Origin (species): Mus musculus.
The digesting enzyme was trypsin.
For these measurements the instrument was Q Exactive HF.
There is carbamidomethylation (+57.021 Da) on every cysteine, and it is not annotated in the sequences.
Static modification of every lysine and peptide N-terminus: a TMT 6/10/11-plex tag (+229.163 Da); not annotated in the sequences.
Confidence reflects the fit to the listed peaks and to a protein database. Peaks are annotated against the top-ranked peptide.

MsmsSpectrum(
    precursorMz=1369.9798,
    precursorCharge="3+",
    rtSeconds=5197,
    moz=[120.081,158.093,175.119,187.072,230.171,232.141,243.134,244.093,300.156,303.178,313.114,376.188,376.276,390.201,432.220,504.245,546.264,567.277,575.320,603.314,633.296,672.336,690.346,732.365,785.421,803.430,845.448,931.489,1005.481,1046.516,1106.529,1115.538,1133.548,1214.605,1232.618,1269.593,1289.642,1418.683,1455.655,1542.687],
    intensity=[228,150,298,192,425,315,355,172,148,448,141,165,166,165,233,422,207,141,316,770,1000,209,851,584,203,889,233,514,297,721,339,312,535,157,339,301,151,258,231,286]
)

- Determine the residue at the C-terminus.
  Arginine, symbol R.

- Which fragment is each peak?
  175.119: y1 +R, 232.141: y2 +G, 303.178: y3 +A, 432.220: y4 +E, 546.264: y5 +N, 633.296: y6 +S, 732.365: y7 +V, 845.448: y8 +I, 1005.481: y9 +C, 1106.529: y10 +T, 1269.593: y11 +Y, 1455.655: y13 +GE, 1542.687: y14 +S, 390.201: b1 +C, 504.245: b2 +N, 603.314: b3 +V, 690.346: b4 +S, 803.430: b5 +L, 931.489: b6 +Q, 1046.516: b7 +D, 1133.548: b8 +S, 1232.618: b9 +V, 1289.642: b10 +G, 1418.683: b11 +E, 158.093: y1-NH3, 672.336: b4-H2O, 785.421: b5-H2O, 1115.538: b8-H2O, 1214.605: b9-H2O, 575.320: a3, 187.072: int(GE), 243.134: int(EL), 244.093: int(QD), 300.156: int(GEL), 376.188: int(LFD), 120.081: immonium F, 230.171: intact tag

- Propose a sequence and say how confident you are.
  {"CNVSLQDSVGELELFDVDTSQSGEYTCIVSNEAGR": "firm, 99%"}

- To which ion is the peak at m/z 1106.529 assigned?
  m/z 1106.529 is assigned as y10, that is, the last 10 residues (TCIVSNEAGR), charge 1+.

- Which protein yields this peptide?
  Titin (Ttn, A2ASS6), residues 8709 to 8743.